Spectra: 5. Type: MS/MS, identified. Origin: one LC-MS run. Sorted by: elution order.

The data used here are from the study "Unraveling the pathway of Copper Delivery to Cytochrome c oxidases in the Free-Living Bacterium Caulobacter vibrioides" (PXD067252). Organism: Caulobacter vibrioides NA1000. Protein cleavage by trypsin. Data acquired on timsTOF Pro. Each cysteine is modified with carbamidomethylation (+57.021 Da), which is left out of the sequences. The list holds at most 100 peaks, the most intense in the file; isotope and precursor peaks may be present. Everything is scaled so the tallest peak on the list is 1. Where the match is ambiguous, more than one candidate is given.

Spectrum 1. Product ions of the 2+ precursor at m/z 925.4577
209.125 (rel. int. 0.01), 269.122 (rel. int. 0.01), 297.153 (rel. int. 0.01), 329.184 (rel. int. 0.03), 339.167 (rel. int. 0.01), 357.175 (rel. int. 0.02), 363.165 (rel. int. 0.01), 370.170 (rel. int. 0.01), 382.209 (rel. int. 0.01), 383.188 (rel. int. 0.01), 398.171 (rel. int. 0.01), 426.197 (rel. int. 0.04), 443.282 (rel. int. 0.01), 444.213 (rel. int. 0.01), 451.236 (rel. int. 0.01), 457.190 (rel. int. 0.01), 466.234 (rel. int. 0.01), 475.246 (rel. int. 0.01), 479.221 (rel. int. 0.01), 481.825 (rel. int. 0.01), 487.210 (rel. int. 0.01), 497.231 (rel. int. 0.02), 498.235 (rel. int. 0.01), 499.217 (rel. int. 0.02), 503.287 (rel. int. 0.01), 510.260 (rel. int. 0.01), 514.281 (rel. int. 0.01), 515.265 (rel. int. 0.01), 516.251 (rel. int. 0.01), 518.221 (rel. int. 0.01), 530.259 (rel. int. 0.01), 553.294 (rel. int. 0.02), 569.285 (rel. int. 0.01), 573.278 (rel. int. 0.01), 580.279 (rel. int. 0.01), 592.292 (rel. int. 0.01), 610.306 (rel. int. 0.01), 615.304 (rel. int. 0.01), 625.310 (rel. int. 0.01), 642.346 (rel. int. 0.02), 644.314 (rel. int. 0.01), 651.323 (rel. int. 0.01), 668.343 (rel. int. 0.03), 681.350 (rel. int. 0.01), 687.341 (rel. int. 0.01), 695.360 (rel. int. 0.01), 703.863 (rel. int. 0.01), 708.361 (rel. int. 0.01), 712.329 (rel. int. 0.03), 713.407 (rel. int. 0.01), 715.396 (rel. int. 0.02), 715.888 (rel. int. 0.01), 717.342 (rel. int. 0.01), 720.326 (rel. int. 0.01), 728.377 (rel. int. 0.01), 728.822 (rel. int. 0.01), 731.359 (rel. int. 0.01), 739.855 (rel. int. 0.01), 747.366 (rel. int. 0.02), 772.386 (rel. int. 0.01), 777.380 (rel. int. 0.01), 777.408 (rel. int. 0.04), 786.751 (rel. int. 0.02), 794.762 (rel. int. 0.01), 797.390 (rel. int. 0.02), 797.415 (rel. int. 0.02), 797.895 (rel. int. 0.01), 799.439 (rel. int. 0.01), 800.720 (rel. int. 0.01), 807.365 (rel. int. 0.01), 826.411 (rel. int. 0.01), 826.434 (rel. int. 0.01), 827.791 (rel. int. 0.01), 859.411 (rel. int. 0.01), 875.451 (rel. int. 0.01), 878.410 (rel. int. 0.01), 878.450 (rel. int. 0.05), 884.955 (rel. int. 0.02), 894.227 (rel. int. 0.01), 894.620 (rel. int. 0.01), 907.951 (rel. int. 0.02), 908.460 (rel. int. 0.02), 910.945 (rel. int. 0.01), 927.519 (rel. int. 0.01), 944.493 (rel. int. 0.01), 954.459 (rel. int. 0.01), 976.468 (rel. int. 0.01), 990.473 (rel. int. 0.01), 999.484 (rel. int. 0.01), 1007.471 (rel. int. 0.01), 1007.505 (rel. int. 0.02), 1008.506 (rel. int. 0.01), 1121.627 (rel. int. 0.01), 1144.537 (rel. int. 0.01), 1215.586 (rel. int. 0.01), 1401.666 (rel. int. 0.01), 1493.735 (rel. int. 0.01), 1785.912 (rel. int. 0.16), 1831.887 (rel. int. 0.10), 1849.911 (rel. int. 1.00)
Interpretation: EAGVSAQSLETAANAM[Oxidation]RK - very likely
Calculated monoisotopic mass: 1848.9000 Da
Peak identities: parent (1849.911) | y8 (878.450) | y7 (777.408) | b5-H2O (426.197) | b8-H2O (712.329) | a4 (329.184) | y12++ (668.343) | b6-H2O (497.231) | b4 (357.175) | y14++ (747.366) | y9 (1007.505) | b6-H2O isotope (498.235) | y9-NH3 (990.473) | y7-CH4SO (713.407) | b9-NH3 (826.411) | b4-H2O (339.167) | b13 (1215.586) | y14 (1493.735) | b10-H2O (954.459) | b12 (1144.537) | y13++ (703.863) | b5 (444.213) | y9 isotope (1008.506)

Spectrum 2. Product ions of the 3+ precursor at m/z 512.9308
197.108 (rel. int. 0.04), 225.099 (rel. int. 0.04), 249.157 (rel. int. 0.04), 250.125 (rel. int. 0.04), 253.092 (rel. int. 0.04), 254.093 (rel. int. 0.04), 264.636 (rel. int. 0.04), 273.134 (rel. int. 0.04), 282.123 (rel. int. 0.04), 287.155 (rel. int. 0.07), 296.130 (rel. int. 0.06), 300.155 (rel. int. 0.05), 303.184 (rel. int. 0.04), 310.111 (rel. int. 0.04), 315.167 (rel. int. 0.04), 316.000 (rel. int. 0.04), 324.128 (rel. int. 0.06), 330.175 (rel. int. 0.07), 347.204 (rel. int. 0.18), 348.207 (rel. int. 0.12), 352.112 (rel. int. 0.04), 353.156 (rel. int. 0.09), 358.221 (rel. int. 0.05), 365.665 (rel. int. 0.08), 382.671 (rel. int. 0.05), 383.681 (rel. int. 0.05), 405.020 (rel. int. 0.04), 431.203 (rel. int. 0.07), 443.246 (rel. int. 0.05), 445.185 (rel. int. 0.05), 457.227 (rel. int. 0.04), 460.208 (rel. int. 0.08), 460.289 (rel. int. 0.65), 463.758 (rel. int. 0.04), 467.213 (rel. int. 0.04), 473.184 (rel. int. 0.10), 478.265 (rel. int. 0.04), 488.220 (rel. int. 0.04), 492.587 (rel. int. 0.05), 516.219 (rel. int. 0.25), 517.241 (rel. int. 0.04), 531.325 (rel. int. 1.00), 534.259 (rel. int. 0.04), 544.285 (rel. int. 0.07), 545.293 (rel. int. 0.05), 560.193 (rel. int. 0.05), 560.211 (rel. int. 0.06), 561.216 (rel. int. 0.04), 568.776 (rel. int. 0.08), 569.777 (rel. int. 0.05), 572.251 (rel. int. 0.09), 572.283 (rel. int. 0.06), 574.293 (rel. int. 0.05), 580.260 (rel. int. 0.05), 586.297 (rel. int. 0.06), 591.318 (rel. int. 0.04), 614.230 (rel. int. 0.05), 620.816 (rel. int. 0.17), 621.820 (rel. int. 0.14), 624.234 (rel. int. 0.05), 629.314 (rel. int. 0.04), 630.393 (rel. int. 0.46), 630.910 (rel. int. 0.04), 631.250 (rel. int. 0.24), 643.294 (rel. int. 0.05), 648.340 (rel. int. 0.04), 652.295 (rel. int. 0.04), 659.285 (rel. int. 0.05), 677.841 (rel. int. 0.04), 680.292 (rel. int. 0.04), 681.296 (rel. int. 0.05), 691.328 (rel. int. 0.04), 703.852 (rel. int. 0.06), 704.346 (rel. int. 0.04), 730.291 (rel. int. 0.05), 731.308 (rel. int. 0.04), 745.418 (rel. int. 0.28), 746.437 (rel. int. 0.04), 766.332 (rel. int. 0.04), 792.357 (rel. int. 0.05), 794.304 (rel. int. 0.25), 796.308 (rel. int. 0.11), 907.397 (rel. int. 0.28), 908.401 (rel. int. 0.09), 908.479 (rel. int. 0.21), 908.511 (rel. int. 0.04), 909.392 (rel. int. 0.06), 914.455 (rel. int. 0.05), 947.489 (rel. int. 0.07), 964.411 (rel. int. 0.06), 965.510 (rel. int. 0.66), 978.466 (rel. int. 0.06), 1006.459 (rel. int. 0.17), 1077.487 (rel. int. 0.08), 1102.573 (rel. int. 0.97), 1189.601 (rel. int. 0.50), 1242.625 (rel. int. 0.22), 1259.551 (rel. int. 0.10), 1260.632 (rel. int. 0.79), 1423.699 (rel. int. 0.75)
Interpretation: IYASHGYDVALTAR - near certain
Calculated monoisotopic mass: 1535.7732 Da
Peak identities: y5 (531.325) | y10 (1102.573) | y12 (1260.632) | y13 (1423.699) | y9 (965.510) | y4 (460.289) | y11 (1189.601) | y6 (630.393) | y7 (745.418) | b8 (907.397) | y12-H2O (1242.625) | y8 (908.479) | y3 (347.204) | b9 (1006.459) | ASHG internal (353.156) | b8 isotope (908.401) | b10 (1077.487) | a5 (544.285) | b3-H2O (330.175) | y9-H2O (947.489) | b5 (572.283) | y13-NH3++ (703.852) | y11-H2O++ (586.297) | a9 (978.466) | SHGY internal (445.185) | a5 isotope (545.293) | b7 (792.357) | a2 (249.157) | SH internal (225.099) | b6 (629.314)

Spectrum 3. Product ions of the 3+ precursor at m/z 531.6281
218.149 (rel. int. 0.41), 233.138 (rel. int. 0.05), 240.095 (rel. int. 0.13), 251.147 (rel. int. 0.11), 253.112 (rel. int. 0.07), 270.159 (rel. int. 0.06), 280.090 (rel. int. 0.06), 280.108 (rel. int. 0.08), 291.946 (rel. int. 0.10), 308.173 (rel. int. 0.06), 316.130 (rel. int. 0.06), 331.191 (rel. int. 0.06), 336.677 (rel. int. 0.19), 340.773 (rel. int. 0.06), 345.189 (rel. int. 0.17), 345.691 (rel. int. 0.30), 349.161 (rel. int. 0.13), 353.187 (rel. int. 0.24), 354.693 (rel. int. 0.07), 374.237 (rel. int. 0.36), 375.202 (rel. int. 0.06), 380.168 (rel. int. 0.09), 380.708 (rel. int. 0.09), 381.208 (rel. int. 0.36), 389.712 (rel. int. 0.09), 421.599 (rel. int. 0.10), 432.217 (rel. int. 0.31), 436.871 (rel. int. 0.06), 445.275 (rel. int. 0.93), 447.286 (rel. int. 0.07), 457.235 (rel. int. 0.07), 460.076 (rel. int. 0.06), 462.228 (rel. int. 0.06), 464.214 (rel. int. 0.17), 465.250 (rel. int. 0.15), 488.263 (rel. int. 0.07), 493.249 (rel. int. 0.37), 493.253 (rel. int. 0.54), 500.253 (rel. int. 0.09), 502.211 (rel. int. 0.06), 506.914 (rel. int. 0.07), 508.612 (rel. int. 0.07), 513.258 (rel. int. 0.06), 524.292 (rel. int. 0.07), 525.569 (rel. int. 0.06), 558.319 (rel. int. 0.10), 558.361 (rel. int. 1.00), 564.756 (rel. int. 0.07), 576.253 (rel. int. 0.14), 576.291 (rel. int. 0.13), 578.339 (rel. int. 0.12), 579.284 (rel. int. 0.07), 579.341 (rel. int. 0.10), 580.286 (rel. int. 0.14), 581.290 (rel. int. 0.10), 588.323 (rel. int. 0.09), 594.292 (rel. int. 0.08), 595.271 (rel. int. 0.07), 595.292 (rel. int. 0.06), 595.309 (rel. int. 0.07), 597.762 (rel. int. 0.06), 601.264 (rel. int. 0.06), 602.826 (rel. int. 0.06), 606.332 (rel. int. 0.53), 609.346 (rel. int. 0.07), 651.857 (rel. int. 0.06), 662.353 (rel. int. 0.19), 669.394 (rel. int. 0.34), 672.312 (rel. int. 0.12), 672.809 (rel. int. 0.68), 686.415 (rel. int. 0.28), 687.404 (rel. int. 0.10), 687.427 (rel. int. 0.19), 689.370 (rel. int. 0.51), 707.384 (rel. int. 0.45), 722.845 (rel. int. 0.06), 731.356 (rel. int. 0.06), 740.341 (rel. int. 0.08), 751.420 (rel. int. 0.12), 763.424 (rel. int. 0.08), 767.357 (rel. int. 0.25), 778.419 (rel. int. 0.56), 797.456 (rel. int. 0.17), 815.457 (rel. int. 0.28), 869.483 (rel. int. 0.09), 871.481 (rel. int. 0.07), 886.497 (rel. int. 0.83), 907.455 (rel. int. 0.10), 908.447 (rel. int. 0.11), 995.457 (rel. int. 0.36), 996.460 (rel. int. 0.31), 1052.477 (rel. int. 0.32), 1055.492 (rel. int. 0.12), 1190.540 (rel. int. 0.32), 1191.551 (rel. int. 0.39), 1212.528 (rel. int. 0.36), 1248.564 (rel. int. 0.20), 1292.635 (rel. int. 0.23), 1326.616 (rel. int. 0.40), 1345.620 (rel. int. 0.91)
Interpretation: LHGGQLTAEQIAGVAK - near certain
Calculated monoisotopic mass: 1591.8682 Da
Peak identities: y6 (558.361) | y5 (445.275) | y9 (886.497) | b8 (778.419) | b5 (493.253) | b6 (606.332) | b7-H2O (689.370) | b7 (707.384) | y2 (218.149) | y4 (374.237) | y7-NH3 (669.394) | y7 (686.415) | y8 (815.457) | y8-H2O (797.456) | b7-H2O++ (345.189) | a6 (578.339) | b2 (251.147) | b9 (907.455) | HGGQ internal (380.168) | b8++ (389.712) | b8-H2O++ (380.708) | y9-NH3 (869.483) | b6-H2O (588.323) | b3 (308.173) | b2-H2O (233.138)
Probably mixed in: FVPGHGPMSTFGAER (3+, m/z 530.59): y4 (432.217) | y5 (579.284) | b6 (595.292) | y9 (995.457) | y10 (1052.477)

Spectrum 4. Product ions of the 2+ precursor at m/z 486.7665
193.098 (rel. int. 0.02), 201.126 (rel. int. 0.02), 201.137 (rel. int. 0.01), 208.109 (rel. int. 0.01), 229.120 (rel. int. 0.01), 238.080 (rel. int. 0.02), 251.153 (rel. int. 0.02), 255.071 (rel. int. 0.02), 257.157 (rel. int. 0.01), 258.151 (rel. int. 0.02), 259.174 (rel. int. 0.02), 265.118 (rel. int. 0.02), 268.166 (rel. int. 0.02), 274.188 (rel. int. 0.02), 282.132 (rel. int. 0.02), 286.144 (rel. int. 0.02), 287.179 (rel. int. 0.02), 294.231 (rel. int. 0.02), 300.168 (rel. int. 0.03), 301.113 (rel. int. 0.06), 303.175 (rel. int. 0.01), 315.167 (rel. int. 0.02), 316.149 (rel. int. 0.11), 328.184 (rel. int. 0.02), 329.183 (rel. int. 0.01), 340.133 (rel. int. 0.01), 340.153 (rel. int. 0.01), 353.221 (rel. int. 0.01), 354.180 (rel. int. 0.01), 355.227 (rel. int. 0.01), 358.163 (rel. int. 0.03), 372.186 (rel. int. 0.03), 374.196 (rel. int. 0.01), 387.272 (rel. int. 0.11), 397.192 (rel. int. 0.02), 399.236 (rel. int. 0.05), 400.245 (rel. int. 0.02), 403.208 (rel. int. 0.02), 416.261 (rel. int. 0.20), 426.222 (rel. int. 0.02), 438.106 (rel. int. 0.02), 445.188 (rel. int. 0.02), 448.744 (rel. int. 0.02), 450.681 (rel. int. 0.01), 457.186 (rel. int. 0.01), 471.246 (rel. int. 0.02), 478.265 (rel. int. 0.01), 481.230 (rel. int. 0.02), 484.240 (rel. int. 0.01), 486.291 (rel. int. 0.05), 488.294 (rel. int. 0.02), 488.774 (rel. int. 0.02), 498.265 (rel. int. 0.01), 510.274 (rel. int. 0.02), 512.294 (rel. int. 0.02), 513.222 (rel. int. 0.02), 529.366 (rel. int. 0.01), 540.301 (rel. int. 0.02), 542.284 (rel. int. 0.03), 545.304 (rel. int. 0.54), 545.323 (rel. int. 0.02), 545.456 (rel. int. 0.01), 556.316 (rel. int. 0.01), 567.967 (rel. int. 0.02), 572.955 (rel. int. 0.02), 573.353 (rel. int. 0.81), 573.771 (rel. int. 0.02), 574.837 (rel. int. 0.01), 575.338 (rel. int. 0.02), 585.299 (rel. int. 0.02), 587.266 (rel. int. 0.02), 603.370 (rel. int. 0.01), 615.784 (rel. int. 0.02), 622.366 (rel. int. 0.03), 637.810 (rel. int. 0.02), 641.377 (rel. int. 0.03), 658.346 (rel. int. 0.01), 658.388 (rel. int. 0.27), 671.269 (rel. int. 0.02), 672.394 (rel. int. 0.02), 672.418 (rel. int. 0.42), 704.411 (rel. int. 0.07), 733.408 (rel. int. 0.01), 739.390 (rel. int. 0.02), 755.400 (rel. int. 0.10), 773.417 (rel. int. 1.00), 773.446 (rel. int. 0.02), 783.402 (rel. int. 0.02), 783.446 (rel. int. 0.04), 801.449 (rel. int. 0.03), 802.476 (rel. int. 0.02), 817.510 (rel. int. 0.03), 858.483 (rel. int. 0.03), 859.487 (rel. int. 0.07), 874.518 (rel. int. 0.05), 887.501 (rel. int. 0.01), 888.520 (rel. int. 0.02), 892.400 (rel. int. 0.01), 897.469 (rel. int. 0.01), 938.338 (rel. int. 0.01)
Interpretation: GGGEVWLVR - near certain
Calculated monoisotopic mass: 971.5189 Da
Peak identities: y4 (573.353) | y5 (672.418) | y3 (387.272) | b4 (301.113) | VWL internal (399.236) | y6-H2O (783.446) | y7 (858.483) | y2 (274.188) | y4++ (287.179)
Probably mixed in: SLDLELAGR (2+, m/z 487.27): y3 (303.175) | b3 (316.149) | y4 (416.261) | y5 (545.304) | y6 (658.388) | y7 (773.417)

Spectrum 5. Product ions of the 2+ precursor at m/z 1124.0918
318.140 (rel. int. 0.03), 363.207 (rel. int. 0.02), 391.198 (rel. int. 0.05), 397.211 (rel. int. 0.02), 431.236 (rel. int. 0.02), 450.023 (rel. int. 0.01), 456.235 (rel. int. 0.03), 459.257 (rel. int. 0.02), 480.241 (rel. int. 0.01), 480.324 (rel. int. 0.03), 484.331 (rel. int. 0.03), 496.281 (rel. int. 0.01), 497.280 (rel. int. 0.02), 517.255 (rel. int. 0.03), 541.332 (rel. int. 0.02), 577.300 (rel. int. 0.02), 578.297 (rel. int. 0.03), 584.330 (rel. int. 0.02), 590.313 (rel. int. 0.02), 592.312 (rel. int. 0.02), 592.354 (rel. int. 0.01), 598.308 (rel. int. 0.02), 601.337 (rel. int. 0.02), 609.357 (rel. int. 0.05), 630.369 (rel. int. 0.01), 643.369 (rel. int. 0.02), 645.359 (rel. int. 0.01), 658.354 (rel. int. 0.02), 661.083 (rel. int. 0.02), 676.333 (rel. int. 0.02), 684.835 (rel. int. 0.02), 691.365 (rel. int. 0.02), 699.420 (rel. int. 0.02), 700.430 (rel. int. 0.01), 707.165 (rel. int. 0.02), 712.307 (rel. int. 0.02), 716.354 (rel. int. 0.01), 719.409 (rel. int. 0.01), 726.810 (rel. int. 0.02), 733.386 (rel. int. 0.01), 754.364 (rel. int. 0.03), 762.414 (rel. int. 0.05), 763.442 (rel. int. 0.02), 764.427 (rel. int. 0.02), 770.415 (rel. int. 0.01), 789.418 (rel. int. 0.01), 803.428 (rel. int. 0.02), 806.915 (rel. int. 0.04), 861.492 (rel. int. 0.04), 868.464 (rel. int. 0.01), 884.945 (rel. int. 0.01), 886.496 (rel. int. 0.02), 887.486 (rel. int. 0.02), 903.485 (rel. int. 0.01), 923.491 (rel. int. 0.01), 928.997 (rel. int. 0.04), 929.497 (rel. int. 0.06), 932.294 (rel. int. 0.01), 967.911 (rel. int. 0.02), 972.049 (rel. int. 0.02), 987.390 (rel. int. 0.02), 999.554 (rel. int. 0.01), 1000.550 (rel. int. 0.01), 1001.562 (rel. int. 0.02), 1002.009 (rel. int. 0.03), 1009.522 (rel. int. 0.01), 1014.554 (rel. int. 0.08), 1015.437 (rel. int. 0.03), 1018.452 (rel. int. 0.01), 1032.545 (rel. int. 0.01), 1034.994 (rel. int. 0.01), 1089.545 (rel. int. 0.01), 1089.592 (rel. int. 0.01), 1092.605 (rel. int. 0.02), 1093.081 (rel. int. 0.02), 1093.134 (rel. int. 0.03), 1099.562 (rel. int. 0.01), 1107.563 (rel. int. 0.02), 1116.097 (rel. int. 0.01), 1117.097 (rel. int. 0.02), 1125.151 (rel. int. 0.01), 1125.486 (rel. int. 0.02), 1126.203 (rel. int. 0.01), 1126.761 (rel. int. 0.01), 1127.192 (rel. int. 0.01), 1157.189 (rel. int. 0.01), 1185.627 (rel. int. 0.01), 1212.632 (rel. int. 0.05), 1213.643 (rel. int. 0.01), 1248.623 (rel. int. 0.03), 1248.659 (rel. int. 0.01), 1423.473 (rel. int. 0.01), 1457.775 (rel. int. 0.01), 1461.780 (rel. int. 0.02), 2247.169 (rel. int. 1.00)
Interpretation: GYGLPIGEVISEGNVGLM[Oxidation]QAVK - very likely
Calculated monoisotopic mass: 2246.1617 Da
Peak identities: parent (2247.169) | y18++ isotope (929.497) | b4 (391.198) | y7 (762.414) | y18++ (928.997) | y8 (861.492) | y12 (1248.623) | y5 (592.312) | b6 (601.337) | b7 (658.354) | y10 (1032.545) | b9-H2O (868.464) | b10 (999.554) | b10 isotope (1000.550)